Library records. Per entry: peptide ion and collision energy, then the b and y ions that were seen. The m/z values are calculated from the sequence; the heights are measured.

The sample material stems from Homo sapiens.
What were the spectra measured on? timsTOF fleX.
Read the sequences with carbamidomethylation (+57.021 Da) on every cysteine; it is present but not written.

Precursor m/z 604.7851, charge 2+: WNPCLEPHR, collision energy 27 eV
301.130|60 (b2);
409.231|8 (y3);
538.273|45 (y4);
651.357|41 (y5);
671.297|62 (b5);
800.340|32 (b6);
811.388|64 (y6);
908.441|100 (y7);
1034.451|63 (b8)

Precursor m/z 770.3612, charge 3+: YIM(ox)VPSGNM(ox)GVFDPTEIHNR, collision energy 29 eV
424.190|72 (b3);
433.728|68 (y7^2);
491.241|55 (y8^2);
523.258|94 (b4);
620.311|40 (b5);
764.365|49 (b7);
769.395|35 (y6);
773.359|59 (y13^2);
845.386|18 (y15^2);
866.448|18 (y7);
893.912|100 (y16^2);
943.447|39 (y17^2);
981.475|36 (y8);
1016.964|85 (y18^2);
1128.543|24 (y9);
1443.628|18 (b13)

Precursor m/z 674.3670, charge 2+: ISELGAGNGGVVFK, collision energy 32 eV
294.181|23 (y2);
330.166|98 (b3);
393.250|100 (y3);
443.250|45 (b4);
500.271|27 (b5);
549.340|34 (y5);
571.309|43 (b6);
606.361|35 (y6);
628.330|33 (b7);
720.404|49 (y7);
777.425|39 (y8);
848.462|82 (y9);
905.484|82 (y10);
955.484|27 (b11);
1018.568|33 (y11);
1054.553|54 (b12);
1147.611|33 (y12);
1234.643|41 (y13)